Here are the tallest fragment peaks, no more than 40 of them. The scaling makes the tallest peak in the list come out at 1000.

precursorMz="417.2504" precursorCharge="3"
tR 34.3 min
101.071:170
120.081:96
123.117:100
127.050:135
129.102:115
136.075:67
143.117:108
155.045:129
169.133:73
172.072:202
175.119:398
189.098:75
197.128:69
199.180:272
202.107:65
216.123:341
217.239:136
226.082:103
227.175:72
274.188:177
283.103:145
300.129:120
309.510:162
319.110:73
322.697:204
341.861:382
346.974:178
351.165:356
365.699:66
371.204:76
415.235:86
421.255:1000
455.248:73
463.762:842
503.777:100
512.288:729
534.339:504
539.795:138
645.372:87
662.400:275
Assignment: LLPPVGTGRSPR
Reliability: 0.90
PTMs: none | Molecular formula: C55H96N18O15 | Calculated monoisotopic mass: 1248.7303 Da | Intensity explained: 37% | Bonds covered: 5 of 11 | From protein: Uridine-cytidine kinase-like 1 (Uckl1, Q91YL3) | Protein positions: 47-58 | Organism: Mus musculus | Residues whose order the peaks leave open: G6-P11
Peaks accounted for: y1 175.119, a2 199.180, b2 227.175, y9(3+) 309.510, y10(3+) 341.861, y7(2+) 365.699, y8(2+) 415.235, y9-NH3(2+) 455.248, y9(2+) 463.762, y10-NH3(2+) 503.777, y10(2+) 512.288

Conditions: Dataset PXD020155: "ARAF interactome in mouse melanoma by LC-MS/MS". The sample was sourced from Mus musculus. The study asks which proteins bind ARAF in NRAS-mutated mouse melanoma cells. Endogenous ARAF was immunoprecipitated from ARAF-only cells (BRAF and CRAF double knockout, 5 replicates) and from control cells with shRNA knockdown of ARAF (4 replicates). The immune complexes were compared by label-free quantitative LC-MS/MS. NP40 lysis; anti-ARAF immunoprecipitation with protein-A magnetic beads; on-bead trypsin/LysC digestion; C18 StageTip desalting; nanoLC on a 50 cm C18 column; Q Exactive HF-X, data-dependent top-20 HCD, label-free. The sample: strain: NRAS-mutated mouse melanoma cells; material: cultured melanoma cells; medium: HAM F-12 with 10% fetal bovine serum; extract: anti-ARAF immunoprecipitation, on-bead tryptic digest. The digest was prepared with trypsin. MS2 spectra: HCD, acquired on Q Exactive HF-X.